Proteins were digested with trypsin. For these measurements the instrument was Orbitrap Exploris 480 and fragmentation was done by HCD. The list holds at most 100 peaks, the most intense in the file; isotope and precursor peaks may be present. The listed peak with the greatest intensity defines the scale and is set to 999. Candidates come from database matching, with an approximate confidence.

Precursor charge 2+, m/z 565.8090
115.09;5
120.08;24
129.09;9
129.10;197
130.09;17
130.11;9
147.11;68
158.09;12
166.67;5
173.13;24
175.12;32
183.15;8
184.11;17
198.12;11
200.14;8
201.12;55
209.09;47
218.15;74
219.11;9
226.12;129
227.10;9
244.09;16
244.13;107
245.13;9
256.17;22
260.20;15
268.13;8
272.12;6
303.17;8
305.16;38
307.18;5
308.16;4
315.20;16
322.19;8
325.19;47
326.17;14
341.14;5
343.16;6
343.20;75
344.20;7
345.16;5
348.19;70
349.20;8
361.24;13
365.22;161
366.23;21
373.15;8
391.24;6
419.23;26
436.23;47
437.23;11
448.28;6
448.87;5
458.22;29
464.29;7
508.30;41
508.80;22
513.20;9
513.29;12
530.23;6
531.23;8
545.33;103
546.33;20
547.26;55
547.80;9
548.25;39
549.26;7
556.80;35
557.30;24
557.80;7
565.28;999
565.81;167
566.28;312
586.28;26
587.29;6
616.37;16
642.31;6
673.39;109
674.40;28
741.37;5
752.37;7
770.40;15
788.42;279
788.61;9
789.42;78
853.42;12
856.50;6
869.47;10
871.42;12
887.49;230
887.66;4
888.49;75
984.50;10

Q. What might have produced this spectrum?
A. DKVDGAPSTLK
Probability: 99%

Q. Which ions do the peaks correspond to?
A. 788.42 = y8; 887.49 = y9; 129.10 = y1-H2O; 565.81 = parent 2+; 226.12 = b2-H2O; 673.39 = y7; 244.13 = b2; 545.33 = y5; 789.42 = y8 iso1; 343.20 = b3; 888.49 = y9 iso1; 147.11 = y1; 325.19 = b3-H2O; 508.30 = y10 2+; 556.80 = parent-H2O 2+; 458.22 = b4; 674.40 = y7 iso1; 586.28 = b6; 557.30 = parent-H2O 2+ iso1; 508.80 = y10 2+ iso1; 546.33 = y5 iso1; 130.09 = y1-NH3; 616.37 = y6; 244.09 = int(DGA); 315.20 = a3; 770.40 = y8-H2O; 260.20 = y2; 326.17 = b3-NH3; 361.24 = y3; 853.42 = b9-H2O; 871.42 = b9; 984.50 = b10; 869.47 = y9-H2O; 245.13 = b2 iso1; 227.10 = b2-NH3; 130.11 = y1-H2O iso1; 448.28 = y4; 587.29 = b6 iso1; 272.12 = int(VDG); 341.14 = int(DGAP)